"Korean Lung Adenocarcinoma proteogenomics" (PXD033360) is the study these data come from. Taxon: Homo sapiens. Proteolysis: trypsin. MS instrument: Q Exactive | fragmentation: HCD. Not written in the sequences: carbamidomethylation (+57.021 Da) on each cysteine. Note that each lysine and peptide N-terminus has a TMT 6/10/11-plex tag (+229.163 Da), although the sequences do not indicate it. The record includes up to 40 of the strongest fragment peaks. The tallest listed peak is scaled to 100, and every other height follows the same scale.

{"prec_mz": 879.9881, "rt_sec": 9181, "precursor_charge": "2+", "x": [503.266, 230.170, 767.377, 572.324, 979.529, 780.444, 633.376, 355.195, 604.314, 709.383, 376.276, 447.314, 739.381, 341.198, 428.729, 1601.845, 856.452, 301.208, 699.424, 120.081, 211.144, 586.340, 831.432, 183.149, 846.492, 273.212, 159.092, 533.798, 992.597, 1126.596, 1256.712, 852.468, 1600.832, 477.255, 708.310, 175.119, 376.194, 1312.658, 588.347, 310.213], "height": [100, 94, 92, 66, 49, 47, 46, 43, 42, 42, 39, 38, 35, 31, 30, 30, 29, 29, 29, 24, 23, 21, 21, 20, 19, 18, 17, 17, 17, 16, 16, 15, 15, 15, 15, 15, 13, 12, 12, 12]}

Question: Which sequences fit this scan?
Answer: ASDTYIVFGEAK (near certain)

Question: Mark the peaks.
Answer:
  376.276 y1
  447.314 y2
  633.376 y4
  780.444 y5
  992.597 y7
  1256.712 y9
  301.208 b1
  503.266 b3
  604.314 b4
  767.377 b5
  979.529 b7
  1126.596 b8
  1312.658 b10
  273.212 a1
  739.381 a5
  120.081 imm F
  230.170 intact tag

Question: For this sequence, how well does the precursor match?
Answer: The calculated m/z equals 879.9875; accordingly, the error equals +0.6 ppm.

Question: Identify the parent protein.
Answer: Nascent polypeptide-associated complex subunit alpha (NACA, Q13765), residues 116 to 127.